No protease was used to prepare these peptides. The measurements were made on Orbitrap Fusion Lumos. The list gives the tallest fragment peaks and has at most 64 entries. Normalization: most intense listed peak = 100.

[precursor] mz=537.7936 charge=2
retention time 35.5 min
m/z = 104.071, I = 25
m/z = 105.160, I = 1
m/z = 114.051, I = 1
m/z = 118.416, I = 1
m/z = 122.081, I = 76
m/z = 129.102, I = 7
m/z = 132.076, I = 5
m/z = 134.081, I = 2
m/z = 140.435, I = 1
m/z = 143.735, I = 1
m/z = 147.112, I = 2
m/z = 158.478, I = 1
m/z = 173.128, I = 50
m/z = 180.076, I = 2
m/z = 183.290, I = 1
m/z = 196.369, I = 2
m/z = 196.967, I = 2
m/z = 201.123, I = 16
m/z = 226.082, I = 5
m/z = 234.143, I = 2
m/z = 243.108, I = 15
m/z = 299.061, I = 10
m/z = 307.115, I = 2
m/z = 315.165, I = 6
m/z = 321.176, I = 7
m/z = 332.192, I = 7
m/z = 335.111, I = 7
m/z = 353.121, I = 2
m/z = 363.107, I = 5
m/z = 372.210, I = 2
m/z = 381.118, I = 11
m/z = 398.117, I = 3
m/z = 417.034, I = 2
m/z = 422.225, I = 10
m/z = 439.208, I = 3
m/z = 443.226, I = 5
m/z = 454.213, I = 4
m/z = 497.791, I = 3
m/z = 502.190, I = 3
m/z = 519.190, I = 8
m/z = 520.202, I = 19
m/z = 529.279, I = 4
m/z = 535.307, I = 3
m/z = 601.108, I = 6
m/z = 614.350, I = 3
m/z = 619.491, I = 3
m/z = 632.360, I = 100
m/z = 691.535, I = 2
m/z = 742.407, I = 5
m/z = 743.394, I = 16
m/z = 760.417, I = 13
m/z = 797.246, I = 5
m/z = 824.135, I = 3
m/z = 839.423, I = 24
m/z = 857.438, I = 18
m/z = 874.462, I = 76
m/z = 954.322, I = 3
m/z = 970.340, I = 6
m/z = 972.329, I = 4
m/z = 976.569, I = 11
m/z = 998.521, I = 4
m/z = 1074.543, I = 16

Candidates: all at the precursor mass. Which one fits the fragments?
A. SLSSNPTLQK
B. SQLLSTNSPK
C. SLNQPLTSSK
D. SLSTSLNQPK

SLNQPLTSSK, candidate C.

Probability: 99%
Marked peaks: 147.112 y1; 234.143 y2; 321.176 y3; 422.225 y4; 535.307 y5; 632.360 y6; 760.417 y7; 874.462 y8; 201.123 b2; 315.165 b3; 443.226 b4; 129.102 y1-H2O; 614.350 y6-H2O; 742.407 y7-H2O; 743.394 y7-NH3; 857.438 y8-NH3; 173.128 a2; 529.279 parent-NH3++; 243.108 internal NQ